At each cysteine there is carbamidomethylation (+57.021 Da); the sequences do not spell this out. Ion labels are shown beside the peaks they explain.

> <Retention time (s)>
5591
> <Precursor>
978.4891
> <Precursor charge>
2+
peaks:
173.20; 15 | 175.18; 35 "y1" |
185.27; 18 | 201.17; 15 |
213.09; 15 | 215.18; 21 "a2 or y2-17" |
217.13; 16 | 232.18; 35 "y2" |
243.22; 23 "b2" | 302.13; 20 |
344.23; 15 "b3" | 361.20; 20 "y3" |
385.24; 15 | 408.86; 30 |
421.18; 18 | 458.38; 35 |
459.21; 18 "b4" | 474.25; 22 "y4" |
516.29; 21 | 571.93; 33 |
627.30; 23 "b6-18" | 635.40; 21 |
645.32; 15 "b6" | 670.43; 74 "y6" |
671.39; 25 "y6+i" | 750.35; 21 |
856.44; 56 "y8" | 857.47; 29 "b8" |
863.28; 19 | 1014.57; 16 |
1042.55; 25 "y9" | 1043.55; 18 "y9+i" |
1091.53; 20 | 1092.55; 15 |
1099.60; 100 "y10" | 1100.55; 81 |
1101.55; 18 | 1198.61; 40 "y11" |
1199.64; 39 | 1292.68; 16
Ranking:
* IETDEGLVGWGEPVLEGR (99%)
PTMs: none
Formula: C86H134N22O30
Monoisotopic mass: 1954.9636 Da
Precursor error: +0.0 ppm
Intensity explained: 53%
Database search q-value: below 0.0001
Species: Mycolicibacterium smegmatis
Precursor neutral mass: 1954.964 Da

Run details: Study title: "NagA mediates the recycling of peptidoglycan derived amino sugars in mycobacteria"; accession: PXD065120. Sample source (organism): Mycolicibacterium smegmatis. Experimental condition: material: whole cells; medium: Middlebrook 7H9; time: mid-exponential phase (OD600 0.8); genotype: wild type. The enzyme used for digestion was trypsin. Recorded on Orbitrap Fusion. Fragments were measured at unit resolution, so match them within 0.5 m/z.